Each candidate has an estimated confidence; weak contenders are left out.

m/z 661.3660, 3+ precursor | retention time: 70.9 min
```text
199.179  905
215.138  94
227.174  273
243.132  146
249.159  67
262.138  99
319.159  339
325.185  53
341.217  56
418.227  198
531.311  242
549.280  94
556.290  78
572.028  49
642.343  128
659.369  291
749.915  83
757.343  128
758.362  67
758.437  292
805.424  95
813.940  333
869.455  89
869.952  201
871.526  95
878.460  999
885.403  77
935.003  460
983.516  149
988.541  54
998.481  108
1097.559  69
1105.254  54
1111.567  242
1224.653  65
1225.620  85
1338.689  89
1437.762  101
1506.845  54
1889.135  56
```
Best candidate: LLEQDRIDQLVQLVGDK
Probability: 99%
Runners-up: -
Elemental formula: C86H148N24O29; Calculated mass: 1981.0844 Da; Bonds covered: 12 of 16; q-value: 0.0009; Order not shown by the fragments: D5-D8, D16-K17
Peak assignments: a2 (199.179) | int LE-CO (215.138) | b2 (227.174) | int LE (243.132) | y2 (262.138) | y3 (319.159) | int QLV (341.217) | y4 (418.227) | y5 (531.311) | b9(2+) (556.290) | y6-NH3 (642.343) | y6 (659.369) | y13(2+) (749.915) | y7 (758.437) | y14-NH3(2+) (805.424) | y14(2+) (813.940) | y15-H2O(2+) (869.455) | y15-NH3(2+) (869.952) | y8 (871.526) | y15(2+) (878.460) | y16(2+) (935.003) | b8 (983.516) | b9 (1111.567) | b10 (1224.653)

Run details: Peptides were produced with trypsin as the protease. Fragmentation was carried out by HCD, with Orbitrap Fusion Lumos as the instrument.